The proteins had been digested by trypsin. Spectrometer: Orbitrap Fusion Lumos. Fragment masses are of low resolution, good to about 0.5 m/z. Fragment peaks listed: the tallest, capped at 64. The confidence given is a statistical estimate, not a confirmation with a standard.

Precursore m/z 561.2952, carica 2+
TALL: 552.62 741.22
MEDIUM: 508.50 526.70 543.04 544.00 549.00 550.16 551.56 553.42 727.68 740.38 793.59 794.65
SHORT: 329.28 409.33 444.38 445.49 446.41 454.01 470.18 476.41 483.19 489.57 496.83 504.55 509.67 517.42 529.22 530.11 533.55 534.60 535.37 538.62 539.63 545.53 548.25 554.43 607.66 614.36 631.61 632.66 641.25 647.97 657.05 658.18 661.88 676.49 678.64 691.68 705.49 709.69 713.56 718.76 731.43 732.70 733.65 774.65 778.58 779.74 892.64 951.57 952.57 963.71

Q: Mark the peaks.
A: b4+ at 329.28, y3+ at 409.33, b5+ at 444.38, y4+ at 508.50, y4+ 13C at 509.67, precursor-H2O++ at 552.62, y5+ at 607.66, b7+ at 614.36, y6+ at 678.64, b8+ at 713.56, y7+ at 793.59, y7+ 13C at 794.65, y8+ at 892.64, y9+ at 963.71

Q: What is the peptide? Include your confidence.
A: ASAVDAVVFDK
Chance of being right: 99%

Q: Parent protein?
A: HMA domain-containing protein (SELMODRAFT_138129, D8TEP8), residues 566 to 576; number of other genes with the same peptide: 1.

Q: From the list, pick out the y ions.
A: y3, y4, y5, y6, y7, y8 and y9.

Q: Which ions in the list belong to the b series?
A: b4, b5, b7 and b8.

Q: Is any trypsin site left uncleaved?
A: No missed sites.